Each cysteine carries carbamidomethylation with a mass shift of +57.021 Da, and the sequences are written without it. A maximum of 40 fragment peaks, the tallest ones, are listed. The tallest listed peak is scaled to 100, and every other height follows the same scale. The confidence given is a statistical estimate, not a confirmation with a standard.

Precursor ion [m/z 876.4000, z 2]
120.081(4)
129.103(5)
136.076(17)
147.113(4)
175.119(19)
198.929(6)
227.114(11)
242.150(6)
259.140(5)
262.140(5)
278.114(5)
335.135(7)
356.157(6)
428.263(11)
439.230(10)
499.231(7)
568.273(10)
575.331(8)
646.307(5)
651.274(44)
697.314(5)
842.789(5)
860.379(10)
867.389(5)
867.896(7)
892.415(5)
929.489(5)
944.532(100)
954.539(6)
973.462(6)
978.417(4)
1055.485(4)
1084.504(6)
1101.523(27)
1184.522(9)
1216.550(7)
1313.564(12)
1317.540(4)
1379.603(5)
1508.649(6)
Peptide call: SREYDQLYEEYTR
Match confidence: near certain
Modifications: none; Elemental formula: C76H110N20O28; Protein match: Phosphatidylinositol 3-kinase regulatory subunit beta (PIK3R2, O00459); Residues: 457-469; Protein's organism: Homo sapiens
What each peak is:
* 175.119 = y1
* 439.230 = y3
* 568.273 = y4
* 697.314 = y5
* 860.379 = y6
* 973.462 = y7
* 1101.523 = y8
* 1216.550 = y9
* 1379.603 = y10
* 1508.649 = y11
* 651.274 = b5
* 892.415 = b7
* 1055.485 = b8
* 1184.522 = b9
* 1313.564 = b10
* 259.140 = y2-NH3
* 1084.504 = y8-NH3
* 227.114 = b2-NH3
* 356.157 = b3-NH3
* 867.389 = precursor-H2O²⁺
* 242.150 = internal QL
* 136.076 = imm Y
* 867.896 = precursor-H2O²⁺+i

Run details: The sample under study is from Homo sapiens. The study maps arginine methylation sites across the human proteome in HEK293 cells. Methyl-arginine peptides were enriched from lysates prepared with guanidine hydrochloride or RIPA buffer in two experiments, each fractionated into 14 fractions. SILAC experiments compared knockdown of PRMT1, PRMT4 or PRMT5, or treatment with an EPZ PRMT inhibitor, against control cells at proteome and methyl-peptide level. The sample: strain: HEK293; material: cells; extract: total proteome; method: SILAC labelling; fraction: 11. Digestion was done with trypsin. Acquired with HCD fragmentation.